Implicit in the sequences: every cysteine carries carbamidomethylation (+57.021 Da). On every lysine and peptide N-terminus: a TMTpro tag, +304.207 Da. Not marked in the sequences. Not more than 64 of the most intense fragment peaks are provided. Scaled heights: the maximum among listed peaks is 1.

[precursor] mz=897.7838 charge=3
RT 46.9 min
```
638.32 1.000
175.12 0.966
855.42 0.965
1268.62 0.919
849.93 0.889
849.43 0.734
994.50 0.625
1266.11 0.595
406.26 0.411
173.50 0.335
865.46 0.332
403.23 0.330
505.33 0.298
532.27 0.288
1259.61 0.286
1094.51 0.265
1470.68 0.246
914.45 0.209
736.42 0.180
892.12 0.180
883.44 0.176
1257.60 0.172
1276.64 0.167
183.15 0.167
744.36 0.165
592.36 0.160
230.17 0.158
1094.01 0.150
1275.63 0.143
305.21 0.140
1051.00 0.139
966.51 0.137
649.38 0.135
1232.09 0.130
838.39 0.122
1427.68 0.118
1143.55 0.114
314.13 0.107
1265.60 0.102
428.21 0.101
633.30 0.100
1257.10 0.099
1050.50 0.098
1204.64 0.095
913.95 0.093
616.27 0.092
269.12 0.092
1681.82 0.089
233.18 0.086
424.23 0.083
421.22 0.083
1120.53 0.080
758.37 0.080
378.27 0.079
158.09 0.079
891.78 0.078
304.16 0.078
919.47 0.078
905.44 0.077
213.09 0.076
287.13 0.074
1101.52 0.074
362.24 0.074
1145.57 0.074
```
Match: TVSGSEEPLPDTYRPPEEVER [0.99]
Mods: only the fixed ones
Molecular formula: C110[13C]7H184N28[15N]2O42
Calculated mass: 2690.3360 Da
Error: -2.4 ppm
Backbone bonds with an ion: 15 of 20
Observed mass: 2690.330 Da
Order not fixed by the main ion series: P8-L9, P10-D11, T12-R14, P16-E17
What each peak is:
m/z 158.09: y_1-NH3
m/z 175.12: y_1
m/z 213.09: internal-PD
m/z 287.13: y_2-NH3
m/z 304.16: y_2
m/z 305.21: whole tag
m/z 314.13: internal-PDT
m/z 378.27: a_1
m/z 403.23: y_3
m/z 406.26: b_1
m/z 421.22: internal-TYR
m/z 428.21: y_7(2+)
m/z 505.33: b_2
m/z 532.27: y_4
m/z 592.36: b_3
m/z 633.30: internal-PDTYR
m/z 638.32: y_10(2+)
m/z 649.38: b_4
m/z 736.42: b_5
m/z 744.36: y_12(2+)
m/z 758.37: y_6
m/z 838.39: y_7-NH3
m/z 849.43: y_14(2+)
m/z 849.93: y_14(2+) 13C
m/z 855.42: y_7
m/z 865.46: b_6
m/z 891.78: parent-H2O(3+)
m/z 892.12: parent-NH3(3+)
m/z 905.44: y_15-NH3(2+)
m/z 913.95: y_15(2+)
m/z 966.51: a_7
m/z 994.50: b_7
m/z 1050.50: y_18(2+)
m/z 1051.00: y_18(2+) 13C
m/z 1094.01: y_19(2+)
m/z 1094.51: y_19(2+) 13C
m/z 1143.55: y_20(2+)
m/z 1204.64: b_9
m/z 1275.63: y_10
m/z 1276.64: y_10 13C
m/z 1470.68: y_12-NH3

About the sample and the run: Sample species: Rattus norvegicus. Protease: trypsin. Fragment spectra were generated by HCD and measured on Orbitrap Fusion.